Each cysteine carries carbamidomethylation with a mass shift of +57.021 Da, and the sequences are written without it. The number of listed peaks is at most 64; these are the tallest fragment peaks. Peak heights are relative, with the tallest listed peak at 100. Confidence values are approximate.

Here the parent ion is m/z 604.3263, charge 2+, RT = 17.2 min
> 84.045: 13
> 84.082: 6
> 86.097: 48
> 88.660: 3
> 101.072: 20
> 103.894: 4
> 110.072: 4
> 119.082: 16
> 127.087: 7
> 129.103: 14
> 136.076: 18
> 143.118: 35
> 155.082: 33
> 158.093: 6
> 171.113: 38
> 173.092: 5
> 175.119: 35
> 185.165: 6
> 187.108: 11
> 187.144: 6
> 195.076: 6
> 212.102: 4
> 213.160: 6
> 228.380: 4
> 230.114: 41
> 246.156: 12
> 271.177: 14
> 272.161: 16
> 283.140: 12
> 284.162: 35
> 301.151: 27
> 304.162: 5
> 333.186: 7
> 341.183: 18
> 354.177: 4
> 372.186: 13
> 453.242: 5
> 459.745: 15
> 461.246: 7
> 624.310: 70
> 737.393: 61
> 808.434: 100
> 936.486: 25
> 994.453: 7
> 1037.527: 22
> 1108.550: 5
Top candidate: VATQAIYQSAR - 99%
Calculated mass: 1206.6357 Da
Precursor mass error: +2.0 ppm
Bonds covered: 9 of 10
Organism: Myxococcus xanthus
Neutral mass: 1206.638 Da
Interpreted peaks:
y1: 175.119
y2: 246.156
y3: 333.186
y4: 461.246
y5: 624.310
y6: 737.393
y7: 808.434
y8: 936.486
y9: 1037.527
b2: 171.113
b3: 272.161
y1-NH3: 158.093
y8-H2O 2+: 459.745
b5-H2O: 453.242
a2: 143.118
int. AT-H2O: 155.082
int. AT: 173.092
int. TQ-H2O: 212.102
int. TQ: 230.114
int. ATQ-H2O: 283.140
int. ATQ: 301.151
int. ATQA: 372.186
immonium Q-NH3: 84.045
immonium L/I: 86.097
immonium Q: 101.072
immonium Y: 136.076

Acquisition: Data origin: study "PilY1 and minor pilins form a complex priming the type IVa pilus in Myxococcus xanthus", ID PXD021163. The sample was sourced from Myxococcus xanthus DK 1622. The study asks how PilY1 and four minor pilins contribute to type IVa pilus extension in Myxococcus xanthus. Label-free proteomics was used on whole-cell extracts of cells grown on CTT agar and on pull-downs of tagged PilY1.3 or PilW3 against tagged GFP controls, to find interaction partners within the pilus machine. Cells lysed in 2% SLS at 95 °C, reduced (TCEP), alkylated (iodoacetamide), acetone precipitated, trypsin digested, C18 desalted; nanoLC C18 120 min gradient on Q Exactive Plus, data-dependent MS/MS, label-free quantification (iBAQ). Sample details: strain: DK1622 derivative. Enzyme used for proteolysis: trypsin.